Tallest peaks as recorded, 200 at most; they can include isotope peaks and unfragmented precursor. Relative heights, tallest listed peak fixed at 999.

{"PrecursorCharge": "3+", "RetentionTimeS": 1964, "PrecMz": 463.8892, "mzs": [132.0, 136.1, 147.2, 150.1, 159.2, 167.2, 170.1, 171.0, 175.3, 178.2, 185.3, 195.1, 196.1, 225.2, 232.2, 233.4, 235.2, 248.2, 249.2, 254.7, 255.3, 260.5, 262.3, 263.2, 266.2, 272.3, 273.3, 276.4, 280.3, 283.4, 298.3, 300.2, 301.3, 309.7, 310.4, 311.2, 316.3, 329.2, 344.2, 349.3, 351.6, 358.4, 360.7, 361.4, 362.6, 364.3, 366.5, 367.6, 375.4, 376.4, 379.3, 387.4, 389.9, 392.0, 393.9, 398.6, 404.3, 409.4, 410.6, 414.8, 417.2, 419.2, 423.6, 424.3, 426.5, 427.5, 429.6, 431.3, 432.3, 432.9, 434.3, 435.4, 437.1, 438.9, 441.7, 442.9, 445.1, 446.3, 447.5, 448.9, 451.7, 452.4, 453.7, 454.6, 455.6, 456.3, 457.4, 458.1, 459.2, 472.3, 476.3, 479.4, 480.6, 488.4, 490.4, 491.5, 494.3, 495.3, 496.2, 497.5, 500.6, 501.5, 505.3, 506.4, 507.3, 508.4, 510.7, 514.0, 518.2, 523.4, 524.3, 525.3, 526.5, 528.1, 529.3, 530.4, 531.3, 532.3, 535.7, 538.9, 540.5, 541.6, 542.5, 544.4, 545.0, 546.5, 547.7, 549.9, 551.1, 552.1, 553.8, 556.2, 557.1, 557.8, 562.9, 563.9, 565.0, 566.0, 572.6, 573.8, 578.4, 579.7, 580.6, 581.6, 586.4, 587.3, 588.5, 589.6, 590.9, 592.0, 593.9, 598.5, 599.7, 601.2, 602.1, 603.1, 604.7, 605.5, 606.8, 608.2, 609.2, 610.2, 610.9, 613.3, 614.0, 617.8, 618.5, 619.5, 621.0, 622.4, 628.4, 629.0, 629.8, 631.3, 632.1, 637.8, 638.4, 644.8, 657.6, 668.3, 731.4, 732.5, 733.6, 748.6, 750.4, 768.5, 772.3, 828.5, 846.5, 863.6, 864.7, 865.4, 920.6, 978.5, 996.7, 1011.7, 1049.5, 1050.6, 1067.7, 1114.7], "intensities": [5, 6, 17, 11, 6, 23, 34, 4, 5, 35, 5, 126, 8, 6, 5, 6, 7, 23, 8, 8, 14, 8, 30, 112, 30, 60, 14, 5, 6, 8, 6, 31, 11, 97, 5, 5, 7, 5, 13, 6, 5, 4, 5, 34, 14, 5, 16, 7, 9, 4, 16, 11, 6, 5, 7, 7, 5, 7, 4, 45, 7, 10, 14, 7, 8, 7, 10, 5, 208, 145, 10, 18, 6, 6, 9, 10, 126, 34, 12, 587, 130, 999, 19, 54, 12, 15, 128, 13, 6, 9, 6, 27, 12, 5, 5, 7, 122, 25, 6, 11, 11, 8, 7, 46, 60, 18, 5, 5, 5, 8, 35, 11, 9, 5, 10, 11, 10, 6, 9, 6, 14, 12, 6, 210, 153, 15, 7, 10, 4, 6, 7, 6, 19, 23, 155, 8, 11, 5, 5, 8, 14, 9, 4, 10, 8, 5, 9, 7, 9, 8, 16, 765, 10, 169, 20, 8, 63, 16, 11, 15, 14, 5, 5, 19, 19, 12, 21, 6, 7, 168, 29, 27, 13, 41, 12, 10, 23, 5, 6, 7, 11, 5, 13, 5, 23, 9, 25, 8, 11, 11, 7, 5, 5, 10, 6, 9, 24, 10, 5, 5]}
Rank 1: GHALDYDRWEK
How sure: high
Lower-ranked matches: none in contention
Monoisotopic mass: 1388.6473 Da
Precursor error: -1.1 ppm
Backbone bonds with an ion: 7 of 10
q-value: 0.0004
Order taken from the database: G1-H2, Y6-D7, R8-W9
Assignments: y4 = 618.5; y4 2+ = 309.7; y6 2+ = 448.9; y7 2+ = 506.4; y8 2+ = 562.9; y9 2+ = 598.5; b2 = 195.1; b3 = 266.2; b5 = 494.3; b7 = 772.3; b9 2+ = 557.8; b10 2+ = 622.4; y4-NH3 = 601.2; a2 = 167.2; y10 3+ or y3-NH3 = 445.1; b5 13C = 495.3; y4-NH3 13C = 602.1; y4 13C = 619.5

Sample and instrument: The sample originates from Magallana gigas. The proteins underwent trypsin digestion. Ions fragmented via CID. MS2 resolution: low (0.5 m/z tolerance).